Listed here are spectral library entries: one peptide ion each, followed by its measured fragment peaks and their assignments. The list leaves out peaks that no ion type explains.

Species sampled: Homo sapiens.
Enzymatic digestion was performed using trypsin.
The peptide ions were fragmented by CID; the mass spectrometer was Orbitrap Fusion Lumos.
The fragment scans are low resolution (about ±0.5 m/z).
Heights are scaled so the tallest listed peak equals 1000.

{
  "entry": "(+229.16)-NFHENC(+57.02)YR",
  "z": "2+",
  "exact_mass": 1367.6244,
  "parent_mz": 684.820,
  "moz": [316.25, 338.20, 344.22, 436.27, 463.29, 491.26, 498.34, 595.28, 612.31, 628.36, 675.70, 729.43, 741.32, 757.44, 871.40, 878.39, 879.35, 1025.48, 1031.49, 1166.54, 1194.56],
  "intensity": [99, 112, 386, 320, 245, 365, 131, 135, 1000, 443, 502, 109, 396, 850, 188, 679, 73, 532, 192, 96, 247],
  "label": ["a1", "y2", "b1", "b5²⁺", "a2", "b2", "y3", "y4-NH3", "y4", "b3", "p-H2O²⁺", "a4", "y5", "b4", "b5", "y6", "y6 iso1", "y7", "b6", "a7", "b7"]
}
Estimated confidence: 99%

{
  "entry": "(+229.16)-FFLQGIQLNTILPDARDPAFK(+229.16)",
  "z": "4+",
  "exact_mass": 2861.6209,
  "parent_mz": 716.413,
  "moz": [468.50, 517.47, 523.43, 589.03, 594.31, 623.26, 637.58, 680.14, 687.64, 696.32, 736.70, 809.87, 822.55, 835.20, 844.24, 935.60],
  "intensity": [369, 554, 111, 442, 119, 839, 256, 1000, 317, 250, 735, 520, 186, 430, 559, 143],
  "label": ["b6²⁺", "y7²⁺", "y2", "b8²⁺", "y3", "y9²⁺", "b3 or y15-H2O³⁺", "y10²⁺", "b10-H2O²⁺", "b10²⁺", "y11²⁺", "b12²⁺", "b5", "y13-H2O²⁺", "y13²⁺", "b6"]
}
Estimated confidence: 99%

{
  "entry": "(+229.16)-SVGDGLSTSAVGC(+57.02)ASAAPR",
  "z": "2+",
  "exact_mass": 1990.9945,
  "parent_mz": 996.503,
  "moz": [317.20, 388.34, 416.35, 473.31, 501.31, 588.34, 589.31, 645.39, 730.45, 758.43, 789.41, 845.45, 888.51, 929.52, 946.56, 959.56, 960.48, 987.61, 1015.56, 1033.49, 1046.55, 1086.55, 1104.58, 1147.62, 1203.68, 1234.59, 1235.45, 1260.67, 1347.63, 1404.70, 1405.76, 1491.82, 1519.69, 1576.69, 1649.79, 1675.89, 1720.93, 1817.90],
  "intensity": [32, 23, 53, 28, 21, 743, 24, 71, 56, 114, 151, 69, 68, 34, 62, 64, 29, 138, 23, 29, 114, 27, 84, 105, 114, 174, 25, 29, 36, 1000, 105, 23, 44, 144, 32, 74, 68, 25],
  "label": ["b1", "a2", "b2", "b3", "y5", "b4", "b4 iso1", "b5", "a6", "b6", "y8", "b7", "y9", "b8-NH3", "b8", "y10", "y10 iso1", "p-H2O²⁺", "b9-H2O", "b9", "y11", "b10-H2O", "b10", "y12", "b11", "y13", "y13 iso1", "b12", "y14", "y15", "y15 iso1", "b14", "y16", "y17", "b16", "y18", "b17", "b18"]
}
Estimated confidence: 99%

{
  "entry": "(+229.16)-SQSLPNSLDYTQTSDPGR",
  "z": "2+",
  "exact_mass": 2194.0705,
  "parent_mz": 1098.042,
  "moz": [329.16, 445.30, 504.23, 532.36, 617.42, 627.28, 645.45, 856.50, 861.36, 1024.47, 1025.52, 1056.50, 1057.39, 1139.59, 1171.63, 1172.59, 1334.61, 1339.55, 1435.77, 1453.48, 1550.70, 1551.71, 1663.81, 1750.80, 1848.91, 1866.87, 1867.82],
  "intensity": [247, 46, 46, 77, 113, 83, 185, 17, 26, 344, 40, 99, 23, 62, 444, 61, 64, 40, 30, 32, 431, 59, 39, 37, 92, 1000, 129],
  "label": ["y3", "b2", "a3", "b3", "a4", "b4-H2O", "b4", "b6", "y8", "y9", "y9 iso1", "b8", "b8 iso1", "y10", "b9", "b9 iso1", "b10", "y12", "b11", "y13", "y14", "y14 iso1", "y15", "y16", "b15-H2O", "b15", "b15 iso1"]
}
Estimated confidence: 99%